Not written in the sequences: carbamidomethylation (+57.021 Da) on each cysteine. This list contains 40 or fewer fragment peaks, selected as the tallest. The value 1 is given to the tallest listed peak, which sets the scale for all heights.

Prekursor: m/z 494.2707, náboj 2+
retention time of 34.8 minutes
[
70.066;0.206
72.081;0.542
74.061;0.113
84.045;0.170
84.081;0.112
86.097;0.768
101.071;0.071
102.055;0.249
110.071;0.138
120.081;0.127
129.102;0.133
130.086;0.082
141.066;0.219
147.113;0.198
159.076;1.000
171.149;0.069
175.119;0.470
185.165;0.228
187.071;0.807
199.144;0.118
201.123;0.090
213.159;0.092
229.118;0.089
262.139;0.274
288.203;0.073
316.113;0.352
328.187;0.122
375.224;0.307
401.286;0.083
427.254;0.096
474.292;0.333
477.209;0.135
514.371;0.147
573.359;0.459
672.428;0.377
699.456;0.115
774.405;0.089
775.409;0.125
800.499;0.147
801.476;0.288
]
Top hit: DAEVVVLDK [0.99]
Formula: C43H74N10O16
Precursor error: -1.6 ppm
Explained intensity: 77%
Bond coverage: 7 of 8
Taxon: Amycolatopsis mediterranei
Neutral mass: 986.527 Da
Order not shown by the fragments: D1-A2
Matched peaks:
y1 147.113
y2 262.139
y3 375.224
y4 474.292
y5 573.359
y6 672.428
y7 801.476
b2 187.071
b3 316.113
y1-H2O 129.102
y1-NH3 130.086
a2 159.076
int. VV-CO 171.149
int. VL-CO 185.165
int. VV 199.144
int. EV-CO 201.123
int. VL 213.159
int. EV 229.118
int. EVV 328.187
int. EVVV 427.254
immonium V 72.081
immonium E-H2O 84.045
immonium K-NH3 84.081
immonium L/I 86.097
immonium E 102.055

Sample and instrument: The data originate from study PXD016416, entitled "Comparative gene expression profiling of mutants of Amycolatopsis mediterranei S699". The sample under study is from Amycolatopsis mediterranei S699. Experimental condition: material: cells. Digestion was done with trypsin. Data were collected on Q Exactive.